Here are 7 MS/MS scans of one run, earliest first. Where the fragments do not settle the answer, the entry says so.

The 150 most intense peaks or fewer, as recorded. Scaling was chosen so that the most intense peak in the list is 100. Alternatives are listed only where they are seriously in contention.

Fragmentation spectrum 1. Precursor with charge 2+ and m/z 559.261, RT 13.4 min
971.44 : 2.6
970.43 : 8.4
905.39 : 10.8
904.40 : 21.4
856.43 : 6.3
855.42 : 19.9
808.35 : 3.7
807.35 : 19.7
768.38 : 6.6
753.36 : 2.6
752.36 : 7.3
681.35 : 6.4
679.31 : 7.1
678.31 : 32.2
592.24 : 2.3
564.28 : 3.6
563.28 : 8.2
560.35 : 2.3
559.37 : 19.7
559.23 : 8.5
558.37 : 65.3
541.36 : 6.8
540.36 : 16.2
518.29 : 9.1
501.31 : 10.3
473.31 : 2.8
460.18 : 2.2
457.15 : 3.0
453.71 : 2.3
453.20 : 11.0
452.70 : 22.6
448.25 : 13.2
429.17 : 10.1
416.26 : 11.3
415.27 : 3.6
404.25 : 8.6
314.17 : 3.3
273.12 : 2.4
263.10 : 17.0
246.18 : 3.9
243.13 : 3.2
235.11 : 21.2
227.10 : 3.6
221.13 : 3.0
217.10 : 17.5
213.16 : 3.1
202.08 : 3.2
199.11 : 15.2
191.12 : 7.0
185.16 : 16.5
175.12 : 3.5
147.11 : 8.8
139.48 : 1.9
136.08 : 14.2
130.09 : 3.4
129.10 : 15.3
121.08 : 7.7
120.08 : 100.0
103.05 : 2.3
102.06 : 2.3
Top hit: FDSSYNSAVK (0.99)
Identified fragments: imm(F) 120.08, imm(F) 13C 121.08, y1-H2O 129.10, y1-NH3 130.09, imm(Y) 136.08, y1 147.11, int(NS) 202.08, a2 235.11, y2 246.18, b2 263.10, int(NSA) 273.12, y4 404.25, y5 518.29, y6 681.35, y7 768.38, y8 855.42, y8 13C 856.43, y9 970.43, y9 13C 971.44

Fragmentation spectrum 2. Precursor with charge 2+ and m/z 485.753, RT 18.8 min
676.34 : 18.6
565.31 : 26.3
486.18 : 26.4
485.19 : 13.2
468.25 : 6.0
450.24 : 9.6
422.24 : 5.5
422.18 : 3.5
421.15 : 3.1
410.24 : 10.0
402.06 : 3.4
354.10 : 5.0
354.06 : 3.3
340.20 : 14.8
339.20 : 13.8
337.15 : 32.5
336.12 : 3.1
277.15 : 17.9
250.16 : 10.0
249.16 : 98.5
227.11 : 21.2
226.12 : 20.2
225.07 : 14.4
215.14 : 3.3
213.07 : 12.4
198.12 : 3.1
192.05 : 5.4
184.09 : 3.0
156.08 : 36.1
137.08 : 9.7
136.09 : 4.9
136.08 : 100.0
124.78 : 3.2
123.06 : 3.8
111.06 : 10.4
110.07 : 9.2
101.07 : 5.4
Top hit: YIEPQLAH (0.99)
Identified fragments: imm(Q) 101.07, imm(H) 110.07, imm(Y) 136.08, imm(Y) 13C 137.08, y1 156.08, y4-NH3(2+) 226.12, y2 227.11, a2 249.16, a2 13C 250.16, b2 277.15, int(PQL) 339.20, y3 340.20, int(PQLA) 410.24, y4 468.25, y5 565.31, y6-H2O 676.34

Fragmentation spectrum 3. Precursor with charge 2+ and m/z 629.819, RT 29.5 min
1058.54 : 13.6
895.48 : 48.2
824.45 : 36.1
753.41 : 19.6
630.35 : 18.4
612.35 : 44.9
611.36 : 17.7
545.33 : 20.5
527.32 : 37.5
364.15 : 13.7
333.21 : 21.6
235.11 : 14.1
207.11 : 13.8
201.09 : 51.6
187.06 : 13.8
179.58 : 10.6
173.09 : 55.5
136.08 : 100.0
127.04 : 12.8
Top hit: AEYAASSFVSVK (0.90)
Identified fragments: imm(Y) 136.08, a2 173.09, b2 201.09, int(YA-CO) 207.11, int(YA) 235.11, y3 333.21, b3 364.15, y7 753.41, y8 824.45

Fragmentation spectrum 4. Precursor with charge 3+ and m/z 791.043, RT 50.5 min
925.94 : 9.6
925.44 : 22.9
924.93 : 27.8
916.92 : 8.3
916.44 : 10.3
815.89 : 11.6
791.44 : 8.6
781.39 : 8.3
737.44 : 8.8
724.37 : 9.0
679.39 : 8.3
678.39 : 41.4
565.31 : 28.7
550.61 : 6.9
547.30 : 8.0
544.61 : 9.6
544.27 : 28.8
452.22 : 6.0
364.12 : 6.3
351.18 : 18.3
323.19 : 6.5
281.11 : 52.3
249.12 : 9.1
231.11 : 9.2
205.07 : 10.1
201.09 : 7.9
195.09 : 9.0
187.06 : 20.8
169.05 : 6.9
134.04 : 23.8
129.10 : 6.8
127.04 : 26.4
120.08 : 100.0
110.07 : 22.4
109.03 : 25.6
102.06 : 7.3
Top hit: HGGVTLIKGPSGNDGGNSAEIEFD (0.90)
Identified fragments: imm(E) 102.06, imm(H) 110.07, imm(F) 120.08, y1 134.04, b2 195.09, int(AE) 201.09, y2 281.11, b4 351.18, b5 452.22, b6-H2O 547.30, b6 565.31, b7 678.39, b7 13C 679.39, b16(2+) 724.37, b17(2+) 781.39, b18-H2O(2+) 815.89, b20-NH3(2+) 916.44

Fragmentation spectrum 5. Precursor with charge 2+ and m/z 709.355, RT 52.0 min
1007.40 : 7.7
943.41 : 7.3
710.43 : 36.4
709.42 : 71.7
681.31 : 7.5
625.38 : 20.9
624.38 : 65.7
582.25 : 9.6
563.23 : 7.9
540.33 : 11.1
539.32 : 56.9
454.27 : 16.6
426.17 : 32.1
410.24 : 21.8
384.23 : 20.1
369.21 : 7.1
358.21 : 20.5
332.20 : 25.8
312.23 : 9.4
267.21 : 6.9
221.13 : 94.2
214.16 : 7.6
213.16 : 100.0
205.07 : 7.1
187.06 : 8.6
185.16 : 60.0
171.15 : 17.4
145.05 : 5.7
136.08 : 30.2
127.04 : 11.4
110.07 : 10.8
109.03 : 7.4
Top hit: VLVVSIDEHPM(+15.99)Y (0.80)
Identified fragments: imm(H) 110.07, imm(Y) 136.08, a2 185.16, b2 213.16, b2 13C 214.16, b3 312.23, y3 426.17, y4 563.23, y8-CH4SO 943.41, y8 1007.40

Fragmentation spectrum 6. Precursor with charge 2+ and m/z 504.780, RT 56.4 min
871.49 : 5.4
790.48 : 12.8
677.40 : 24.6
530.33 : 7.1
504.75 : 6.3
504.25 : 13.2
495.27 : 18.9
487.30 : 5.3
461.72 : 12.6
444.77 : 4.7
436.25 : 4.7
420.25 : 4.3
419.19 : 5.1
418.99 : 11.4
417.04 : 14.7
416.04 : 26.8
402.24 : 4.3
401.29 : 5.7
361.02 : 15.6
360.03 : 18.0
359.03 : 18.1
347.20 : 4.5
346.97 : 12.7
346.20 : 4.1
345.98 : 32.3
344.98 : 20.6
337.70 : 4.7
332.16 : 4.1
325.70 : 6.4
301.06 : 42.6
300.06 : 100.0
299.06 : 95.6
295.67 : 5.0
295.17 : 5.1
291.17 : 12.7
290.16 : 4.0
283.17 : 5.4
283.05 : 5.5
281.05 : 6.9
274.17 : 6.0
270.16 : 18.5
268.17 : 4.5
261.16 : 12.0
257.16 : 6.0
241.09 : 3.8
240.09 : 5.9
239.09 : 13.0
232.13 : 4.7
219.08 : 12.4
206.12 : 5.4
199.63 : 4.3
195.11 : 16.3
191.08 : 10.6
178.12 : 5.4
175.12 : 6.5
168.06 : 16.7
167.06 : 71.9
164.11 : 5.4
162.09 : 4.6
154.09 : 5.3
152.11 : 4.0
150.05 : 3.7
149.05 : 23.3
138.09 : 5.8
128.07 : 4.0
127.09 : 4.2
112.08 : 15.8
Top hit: M(+15.99)ALFELIR (0.80)
Identified fragments: y1 175.12, a2 191.08, b2 219.08, y4-NH3(2+) 257.16, b3-CH4SO 268.17, b3 332.16, y3 401.29, y4 530.33, y5 677.40, y6 790.48

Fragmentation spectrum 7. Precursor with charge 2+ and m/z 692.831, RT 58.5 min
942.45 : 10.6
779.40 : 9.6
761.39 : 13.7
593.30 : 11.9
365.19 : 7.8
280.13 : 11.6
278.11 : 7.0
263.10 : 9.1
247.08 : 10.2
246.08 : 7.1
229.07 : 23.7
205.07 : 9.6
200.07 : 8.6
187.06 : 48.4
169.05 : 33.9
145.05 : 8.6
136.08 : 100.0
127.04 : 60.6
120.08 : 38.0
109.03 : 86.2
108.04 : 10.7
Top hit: LGHGLDVSYYNF (0.90)
Identified fragments: imm(F) 120.08, imm(Y) 136.08, y2-NH3 263.10, int(YN) 278.11, y2 280.13, b4 365.19, b6 593.30, b8-H2O 761.39, b8 779.40, b9 942.45

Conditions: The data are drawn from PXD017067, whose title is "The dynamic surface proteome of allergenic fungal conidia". Live conidia washed in ammonium bicarbonate, shaved with trypsin for 5 min, filtered and dried; secreted proteins purified by C4 SPE and digested. Nano-RSLC C18 reversed-phase, Q Exactive Plus/HF, positive mode, Top10 DDA with HCD. The digestion used trypsin.